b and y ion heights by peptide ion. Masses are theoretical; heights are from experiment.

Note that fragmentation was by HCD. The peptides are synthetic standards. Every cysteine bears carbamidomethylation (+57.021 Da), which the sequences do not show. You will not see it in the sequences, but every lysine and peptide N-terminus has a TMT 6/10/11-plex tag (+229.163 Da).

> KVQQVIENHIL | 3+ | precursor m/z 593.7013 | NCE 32
Peak: 245.186, Intensity: 5 "y2"
Peak: 294.218, Intensity: 3 "b1^2+"
Peak: 343.752, Intensity: 2 "b2^2+"
Peak: 382.245, Intensity: 1 "y3"
Peak: 407.781, Intensity: 4 "b3^2+"
Peak: 471.810, Intensity: 13 "b4^2+"
Peak: 496.288, Intensity: 1 "y4"
Peak: 521.345, Intensity: 31 "b5^2+"
Peak: 577.887, Intensity: 26 "b6^2+"
Peak: 587.428, Intensity: 2 "b1"
Peak: 642.408, Intensity: 49 "b7^2+"
Peak: 699.429, Intensity: 100 "b8^2+"
Peak: 767.959, Intensity: 7 "b9^2+"
Peak: 814.555, Intensity: 1 "b3"
Peak: 1041.682, Intensity: 2 "b5"
Peak: 1397.852, Intensity: 2 "b8"

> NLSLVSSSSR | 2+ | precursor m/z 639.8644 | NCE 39
Peak: 175.119, Intensity: 75 "y1"
Peak: 262.151, Intensity: 14 "y2"
Peak: 344.213, Intensity: 100 "b1"
Peak: 349.183, Intensity: 10 "y3"
Peak: 436.215, Intensity: 10 "y4"
Peak: 457.297, Intensity: 33 "b2"
Peak: 468.261, Intensity: 2 "y9^2+"
Peak: 523.247, Intensity: 17 "y5"
Peak: 544.329, Intensity: 52 "b3"
Peak: 622.315, Intensity: 15 "y6"
Peak: 657.413, Intensity: 64 "b4"
Peak: 735.400, Intensity: 10 "y7"
Peak: 756.482, Intensity: 28 "b5"
Peak: 822.432, Intensity: 26 "y8"
Peak: 843.514, Intensity: 11 "b6"
Peak: 930.546, Intensity: 4 "b7"
Peak: 935.516, Intensity: 17 "y9"
Peak: 1017.578, Intensity: 2 "b8"
Peak: 1104.610, Intensity: 9 "b9"

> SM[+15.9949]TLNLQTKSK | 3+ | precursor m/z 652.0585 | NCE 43
Peak: 317.202, Intensity: 95 "b1"
Peak: 376.276, Intensity: 90 "y1"
Peak: 410.786, Intensity: 33 "y3^2+"
Peak: 461.310, Intensity: 25 "y4^2+"
Peak: 463.308, Intensity: 100 "y2"
Peak: 464.238, Intensity: 12 "b2"
Peak: 525.340, Intensity: 25 "y5^2+"
Peak: 565.285, Intensity: 16 "b3"
Peak: 581.882, Intensity: 22 "y6^2+"
Peak: 638.903, Intensity: 25 "y7^2+"
Peak: 678.369, Intensity: 8 "b4"
Peak: 695.445, Intensity: 83 "y8^2+"
Peak: 745.969, Intensity: 16 "y9^2+"
Peak: 789.950, Intensity: 4 "b10^2+"
Peak: 792.412, Intensity: 15 "b5"
Peak: 820.566, Intensity: 19 "y3"
Peak: 921.613, Intensity: 31 "y4"
Peak: 1049.672, Intensity: 20 "y5"
Peak: 1162.756, Intensity: 10 "y6"
Peak: 1276.799, Intensity: 8 "y7"

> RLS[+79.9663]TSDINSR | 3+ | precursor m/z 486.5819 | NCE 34
Peak: 175.119, Intensity: 41 "y1"
Peak: 193.639, Intensity: 41 "b1^2+"
Peak: 250.181, Intensity: 11 "b2^2+"
Peak: 262.151, Intensity: 15 "y2"
Peak: 333.681, Intensity: 8 "b3^2+"
Peak: 346.172, Intensity: 2 "y6^2+"
Peak: 376.194, Intensity: 54 "y3"
Peak: 384.204, Intensity: 1 "b4^2+"
Peak: 386.271, Intensity: 8 "b1"
Peak: 485.234, Intensity: 28 "b6^2+"
Peak: 489.278, Intensity: 100 "y4"
Peak: 499.355, Intensity: 7 "b2"
Peak: 541.776, Intensity: 5 "b7^2+"
Peak: 598.797, Intensity: 4 "b8^2+"
Peak: 604.305, Intensity: 41 "y5"
Peak: 691.337, Intensity: 32 "y6"
Peak: 792.385, Intensity: 23 "y7"

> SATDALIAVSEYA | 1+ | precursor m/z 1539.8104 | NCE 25
Peak: 317.202, Intensity: 3 "b1"
Peak: 388.239, Intensity: 2 "b2"
Peak: 489.287, Intensity: 5 "b3"
Peak: 604.314, Intensity: 33 "b4"
Peak: 675.351, Intensity: 15 "b5"
Peak: 788.435, Intensity: 43 "b6"
Peak: 901.519, Intensity: 81 "b7"
Peak: 972.556, Intensity: 73 "b8"
Peak: 1071.625, Intensity: 100 "b9"
Peak: 1158.657, Intensity: 20 "b10"
Peak: 1287.699, Intensity: 32 "b11"
Peak: 1450.763, Intensity: 33 "b12"

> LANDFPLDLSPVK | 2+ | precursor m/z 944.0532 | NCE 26
Peak: 376.276, Intensity: 25 "y1"
Peak: 572.397, Intensity: 50 "y3"
Peak: 643.361, Intensity: 100 "b4"
Peak: 772.513, Intensity: 50 "y5"
Peak: 790.430, Intensity: 50 "b5"
Peak: 1097.677, Intensity: 25 "y8"
Peak: 1115.593, Intensity: 50 "b8"
Peak: 1244.745, Intensity: 50 "y9"

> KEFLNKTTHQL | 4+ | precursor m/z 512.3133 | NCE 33
Peak: 132.102, Intensity: 4 "y1"
Peak: 260.160, Intensity: 9 "y2"
Peak: 294.218, Intensity: 1 "b1^2+"
Peak: 358.739, Intensity: 5 "b2^2+"
Peak: 397.219, Intensity: 4 "y3"
Peak: 432.273, Intensity: 5 "b3^2+"
Peak: 483.313, Intensity: 8 "b6^3+"
Peak: 487.275, Intensity: 1 "y10^3+"
Peak: 488.815, Intensity: 3 "b4^2+"
Peak: 516.995, Intensity: 17 "b7^3+"
Peak: 545.837, Intensity: 2 "b5^2+"
Peak: 550.678, Intensity: 74 "b8^3+"
Peak: 596.364, Intensity: 100 "b9^3+"
Peak: 639.050, Intensity: 3 "b10^3+"
Peak: 774.990, Intensity: 2 "b7^2+"
Peak: 825.513, Intensity: 7 "b8^2+"

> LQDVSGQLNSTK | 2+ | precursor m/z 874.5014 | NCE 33
Peak: 343.254, Intensity: 37 "b1"
Peak: 376.276, Intensity: 45 "y1"
Peak: 471.313, Intensity: 25 "b2"
Peak: 477.323, Intensity: 22 "y2"
Peak: 564.355, Intensity: 24 "y3"
Peak: 586.340, Intensity: 100 "b3"
Peak: 678.398, Intensity: 20 "y4"
Peak: 685.408, Intensity: 33 "b4"
Peak: 772.440, Intensity: 13 "b5"
Peak: 791.482, Intensity: 22 "y5"
Peak: 829.462, Intensity: 5 "b6"
Peak: 919.541, Intensity: 5 "y6"
Peak: 957.520, Intensity: 27 "b7"
Peak: 976.562, Intensity: 23 "y7"
Peak: 1063.594, Intensity: 39 "y8"
Peak: 1070.604, Intensity: 18 "b8"
Peak: 1162.663, Intensity: 33 "y9"
Peak: 1184.647, Intensity: 14 "b9"
Peak: 1277.690, Intensity: 15 "y10"
Peak: 1405.748, Intensity: 23 "y11"